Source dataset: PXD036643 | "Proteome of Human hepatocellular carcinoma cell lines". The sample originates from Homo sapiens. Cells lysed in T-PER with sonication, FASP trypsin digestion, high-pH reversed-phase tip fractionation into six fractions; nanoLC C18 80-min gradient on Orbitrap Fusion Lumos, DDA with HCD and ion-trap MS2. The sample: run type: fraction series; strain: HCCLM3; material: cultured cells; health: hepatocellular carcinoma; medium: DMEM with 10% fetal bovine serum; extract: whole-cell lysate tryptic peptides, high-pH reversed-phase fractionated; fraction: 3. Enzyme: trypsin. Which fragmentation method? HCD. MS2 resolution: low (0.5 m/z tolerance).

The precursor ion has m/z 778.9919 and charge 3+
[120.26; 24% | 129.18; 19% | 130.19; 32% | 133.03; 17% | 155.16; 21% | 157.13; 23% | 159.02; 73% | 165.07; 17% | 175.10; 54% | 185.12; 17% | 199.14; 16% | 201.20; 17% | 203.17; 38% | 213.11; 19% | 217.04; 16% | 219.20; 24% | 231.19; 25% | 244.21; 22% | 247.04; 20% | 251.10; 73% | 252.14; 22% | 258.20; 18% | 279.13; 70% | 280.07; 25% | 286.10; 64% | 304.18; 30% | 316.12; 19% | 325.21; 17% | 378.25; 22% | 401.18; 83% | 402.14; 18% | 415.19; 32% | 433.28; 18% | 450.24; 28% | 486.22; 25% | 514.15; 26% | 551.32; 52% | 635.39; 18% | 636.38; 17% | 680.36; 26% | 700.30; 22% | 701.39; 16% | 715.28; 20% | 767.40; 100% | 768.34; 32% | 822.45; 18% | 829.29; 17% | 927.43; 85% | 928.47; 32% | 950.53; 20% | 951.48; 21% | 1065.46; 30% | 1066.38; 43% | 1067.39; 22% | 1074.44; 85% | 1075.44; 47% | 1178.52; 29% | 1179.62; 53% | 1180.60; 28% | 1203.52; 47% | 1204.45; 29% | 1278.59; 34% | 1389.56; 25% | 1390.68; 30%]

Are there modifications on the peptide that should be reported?
Yes, as follows: carbamidomethylation on C13.

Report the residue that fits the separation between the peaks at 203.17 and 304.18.
The distance between the peaks is 101.01, which fits the residue mass of threonine (T), 101.05.

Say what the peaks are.
- y1-H2O, 157.13
- W immonium, 159.02
- y1, 175.10
- b2-H2O, 185.12
- b2, 203.17
- b3-H2O, 286.10
- b3, 304.18
- b4-H2O, 415.19
- b4 or y3-NH3, 433.28
- y3, 450.24
- y4, 551.32
- y5, 680.36
- b7-H2O, 700.30
- y6, 767.40
- y6 isotope, 768.34
- y7, 927.43
- y7 isotope, 928.47
- y8, 1074.44
- y8 isotope, 1075.44
- y9, 1203.52
- y9 isotope, 1204.45
- y10, 1389.56

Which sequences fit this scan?
  SDTEPGMDLWEFC(cam)SETFQR | 99%

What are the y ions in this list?
y1, y3, y4, y5, y6, y7, y8, y9 and y10.

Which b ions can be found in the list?
b2 and b3.